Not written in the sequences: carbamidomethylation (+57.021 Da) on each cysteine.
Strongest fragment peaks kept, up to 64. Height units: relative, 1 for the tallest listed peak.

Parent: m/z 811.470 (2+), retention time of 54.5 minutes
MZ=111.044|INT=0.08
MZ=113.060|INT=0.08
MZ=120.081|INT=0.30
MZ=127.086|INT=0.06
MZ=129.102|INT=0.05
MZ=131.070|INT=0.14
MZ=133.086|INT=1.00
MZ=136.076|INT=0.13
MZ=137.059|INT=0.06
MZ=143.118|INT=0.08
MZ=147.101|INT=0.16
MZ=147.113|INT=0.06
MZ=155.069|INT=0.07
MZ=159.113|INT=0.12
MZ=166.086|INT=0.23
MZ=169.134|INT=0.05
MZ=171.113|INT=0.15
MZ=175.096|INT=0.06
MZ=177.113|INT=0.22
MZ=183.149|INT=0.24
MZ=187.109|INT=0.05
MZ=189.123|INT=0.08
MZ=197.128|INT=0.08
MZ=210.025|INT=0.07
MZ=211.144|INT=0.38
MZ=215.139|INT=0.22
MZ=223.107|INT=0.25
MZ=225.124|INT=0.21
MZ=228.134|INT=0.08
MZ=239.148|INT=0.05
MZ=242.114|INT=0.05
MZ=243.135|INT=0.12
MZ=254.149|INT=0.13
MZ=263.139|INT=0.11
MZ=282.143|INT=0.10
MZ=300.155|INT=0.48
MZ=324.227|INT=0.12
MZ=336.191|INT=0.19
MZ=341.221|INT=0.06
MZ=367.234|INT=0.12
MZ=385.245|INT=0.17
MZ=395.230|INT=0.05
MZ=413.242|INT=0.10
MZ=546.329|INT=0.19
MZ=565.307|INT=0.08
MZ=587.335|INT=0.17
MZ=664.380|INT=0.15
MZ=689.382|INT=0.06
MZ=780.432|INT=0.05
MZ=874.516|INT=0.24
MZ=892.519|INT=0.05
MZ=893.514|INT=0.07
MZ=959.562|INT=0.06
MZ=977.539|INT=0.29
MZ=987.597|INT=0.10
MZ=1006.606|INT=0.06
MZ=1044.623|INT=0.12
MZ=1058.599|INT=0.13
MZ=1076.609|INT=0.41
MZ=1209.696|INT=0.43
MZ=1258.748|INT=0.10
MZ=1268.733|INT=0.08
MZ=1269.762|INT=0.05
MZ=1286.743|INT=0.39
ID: ELGLPVRPDVPLIGF
Conf.: secure
Close rivals: none
Calculated mass: 1620.9239 Da
Cleavages seen: 9 of 14
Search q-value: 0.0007
Termini: one end was not made by the enzyme
Peak identities:
120.081 F immonium
143.118 LG-CO internal
166.086 y1+
169.134 PV-CO internal
171.113 LG internal
183.149 LP-CO internal
197.128 PV internal
211.144 LP internal
215.139 a2+
223.107 y2+
225.124 b2-H2O+
243.135 b2+
282.143 b3-H2O+
300.155 b3+
324.227 PLI internal
336.191 y3+
367.234 GLPV internal
385.245 a4+
395.230 b4-H2O+
413.242 b4+
546.329 y5+
565.307 PVRPD internal
587.335 b11++
664.380 PVRPDV internal
977.539 b9+
1058.599 b10-H2O+
1076.609 b10+
1209.696 y11+
1258.748 a12+
1268.733 b12-H2O+
1286.743 b12+

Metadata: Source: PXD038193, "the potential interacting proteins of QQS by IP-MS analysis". In terms of species, the sample is from Arabidopsis thaliana. Sample details: material: anthers; time: flower stage 12-15; genotype: QQS overexpression (35S:QQS-Flag); extract: anti-FLAG immunoprecipitation. Digestion enzyme: trypsin. MS/MS on LTQ, fragmentation by HCD.